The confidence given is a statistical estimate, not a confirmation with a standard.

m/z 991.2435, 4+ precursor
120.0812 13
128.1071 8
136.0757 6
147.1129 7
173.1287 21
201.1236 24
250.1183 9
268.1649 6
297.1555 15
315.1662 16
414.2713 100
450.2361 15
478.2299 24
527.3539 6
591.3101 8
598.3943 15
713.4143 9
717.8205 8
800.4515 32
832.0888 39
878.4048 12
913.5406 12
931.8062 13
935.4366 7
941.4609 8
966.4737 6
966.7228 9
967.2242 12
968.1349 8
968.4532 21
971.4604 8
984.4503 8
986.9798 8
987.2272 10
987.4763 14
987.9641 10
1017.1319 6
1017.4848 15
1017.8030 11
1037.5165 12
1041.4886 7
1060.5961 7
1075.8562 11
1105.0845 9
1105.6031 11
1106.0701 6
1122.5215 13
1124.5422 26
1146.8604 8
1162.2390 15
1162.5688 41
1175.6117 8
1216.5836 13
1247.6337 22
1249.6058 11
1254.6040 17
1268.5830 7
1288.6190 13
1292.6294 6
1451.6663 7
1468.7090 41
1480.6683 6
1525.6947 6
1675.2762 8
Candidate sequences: {"VTNYIFDSLRGSDPSTHQRPPSEMADFLSDAIPGLK": "90%"}
Mods: none
Molecular formula: C174H269N47O57S
Theoretical neutral mass: 3960.9316 Da
Error: +3.3 ppm
Matched intensity: 70%
Measured neutral mass: 3960.945 Da
Residues the ladder does not order: F6-D13, P14-A25, P33-L35
Peak assignments:
120.0812: F immonium
136.0757: Y immonium
147.1129: y_1
173.1287: a_2
201.1236: b_2
268.1649: internal IPG
297.1555: b_3-H2O
315.1662: b_3
414.2713: y_4
450.2361: a_4
478.2299: b_4
527.3539: y_5
591.3101: b_5
598.3943: y_6
713.4143: y_7
800.4515: y_8
832.0888: y_23+++
913.5406: y_9
966.4737: y_35++++
966.7228: y_35++++ M+1
968.1349: b_26+++
986.9798: precursor-NH3++++
987.2272: precursor-NH3++++ M+1
987.4763: precursor-NH3++++ M+2
1017.1319: b_27+++
1060.5961: y_10
1124.5422: y_31+++
1162.2390: y_32+++
1162.5688: y_32+++ M+1
1175.6117: y_11
1216.5836: y_33+++
1247.6337: y_23++
1249.6058: b_11-NH3
1254.6040: y_34+++
1451.6663: b_26++
1468.7090: b_13

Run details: The biological material was derived from Homo sapiens. Sample conditions: extract: whole proteome; method: triplex SILAC (light/medium/heavy), basic reversed-phase fractionation, Q Exactive; silac mix: light DMSO, medium lenalidomide 1 uM, heavy lenalidomide 10 uM; fraction: 07. enzyme=trypsin. Fragment ions were generated by HCD.